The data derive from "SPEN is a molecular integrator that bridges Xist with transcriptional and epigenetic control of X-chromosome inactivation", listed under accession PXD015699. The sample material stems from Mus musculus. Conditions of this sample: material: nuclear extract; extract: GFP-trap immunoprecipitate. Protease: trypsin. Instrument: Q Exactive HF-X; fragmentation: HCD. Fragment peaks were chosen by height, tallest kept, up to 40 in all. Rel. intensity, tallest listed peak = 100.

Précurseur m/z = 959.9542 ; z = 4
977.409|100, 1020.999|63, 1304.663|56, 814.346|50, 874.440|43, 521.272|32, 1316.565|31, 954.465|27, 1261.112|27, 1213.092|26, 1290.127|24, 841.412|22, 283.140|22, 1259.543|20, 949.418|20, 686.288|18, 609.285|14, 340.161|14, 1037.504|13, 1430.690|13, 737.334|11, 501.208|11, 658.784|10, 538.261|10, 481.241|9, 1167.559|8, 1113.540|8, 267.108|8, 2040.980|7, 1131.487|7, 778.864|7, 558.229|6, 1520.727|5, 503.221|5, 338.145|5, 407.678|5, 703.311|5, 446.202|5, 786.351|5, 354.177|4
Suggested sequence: HEAYGQQYPGQGPPTGQPPYGGHQPGLYPQQPNYK (probable)
Modified residues: none
Molecular formula: C174H242N48O52
Monoisotopic mass: 3835.7768 Da
Mass error: +2.8 ppm
Peak assignments: {"b2": 267.108, "int PGQ": 283.140, "b3": 338.145, "int QPN": 340.161, "int PQQ": 354.177, "b7^2": 407.678, "int QYPG": 446.202, "int PPTGQ": 481.241, "b4": 501.208, "int QPNY": 503.221, "y4": 521.272, "b5": 558.229, "b12^2": 658.784, "b6": 686.288, "a7": 786.351, "b7": 814.346, "y7": 874.440, "a8": 949.418, "b8": 977.409, "y18^2": 1020.999, "y8": 1037.504, "y20^2": 1113.540, "b10": 1131.487, "b11": 1259.543, "y23^2": 1261.112, "y11": 1304.663, "b12": 1316.565, "y27^2": 1430.690, "y18": 2040.980}